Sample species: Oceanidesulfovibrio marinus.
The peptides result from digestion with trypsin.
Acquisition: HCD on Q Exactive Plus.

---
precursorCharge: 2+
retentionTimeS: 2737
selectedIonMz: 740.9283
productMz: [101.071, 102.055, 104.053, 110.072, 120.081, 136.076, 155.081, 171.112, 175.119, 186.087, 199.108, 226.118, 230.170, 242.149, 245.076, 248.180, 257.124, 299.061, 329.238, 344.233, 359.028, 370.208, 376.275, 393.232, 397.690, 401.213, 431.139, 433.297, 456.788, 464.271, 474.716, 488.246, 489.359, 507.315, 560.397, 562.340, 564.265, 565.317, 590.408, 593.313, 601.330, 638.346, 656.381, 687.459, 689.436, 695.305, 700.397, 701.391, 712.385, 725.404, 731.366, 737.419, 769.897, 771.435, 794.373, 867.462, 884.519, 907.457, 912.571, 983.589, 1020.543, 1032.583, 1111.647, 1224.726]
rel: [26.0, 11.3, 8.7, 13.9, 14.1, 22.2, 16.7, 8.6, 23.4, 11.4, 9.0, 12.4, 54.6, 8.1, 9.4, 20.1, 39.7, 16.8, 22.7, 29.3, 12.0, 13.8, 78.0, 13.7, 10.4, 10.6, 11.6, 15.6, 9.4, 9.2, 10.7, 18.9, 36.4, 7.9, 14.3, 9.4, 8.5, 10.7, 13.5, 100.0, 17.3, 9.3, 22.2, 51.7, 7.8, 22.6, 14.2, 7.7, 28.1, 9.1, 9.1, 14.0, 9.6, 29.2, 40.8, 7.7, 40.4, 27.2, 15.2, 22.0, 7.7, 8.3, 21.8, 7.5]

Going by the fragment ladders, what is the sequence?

Converting the precursor at m/z 740.9283 (2+) to neutral mass gives 1479.842 Da.

Beginning at water plus a proton (19.018), read the y ions from the C-terminus:
y1 175.119: +156.101 = R
y3 401.213: +226.094 = a gap, perhaps E + P
y4 488.246: +87.033 = S
y5 601.330: +113.084 = L/I
y6 700.397: +99.067 = V
y7 771.435: +71.038 = A
y8 884.519: +113.084 = L/I
y9 983.589: +99.070 = V
y10 1111.647: +128.058 = Q
y11 1224.726: +113.079 = L/I
From the last y ion to the intact peptide (MH+): 256.12 = a mass that would fit Q + Q

b ions, from the N-terminus, starting at a proton (1.007):
b? 257.124: +256.117 = a mass that would fit Q + Q
b? 370.208: +113.084 = L/I

These steps get as far as {256.117}LQVLAVLS{226.094}R, leaving the gaps open. L is written for L/I.

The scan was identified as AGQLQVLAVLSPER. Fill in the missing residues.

Gap 256.117 -> AGQ (256.117)
Gap 226.094 -> PE (226.095)
The peptide's calculated mass is 1479.841 Da.

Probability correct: 99%
Fragment ions: 884.519: y8, 257.124: b3, 771.435: y7, 101.071: a2, 175.119: y1, 983.589: y9, 1111.647: y10, 488.246: y4, 601.330: y5, 700.397: y6, 370.208: b4, 102.055: E immonium, 401.213: y3, 1224.726: y11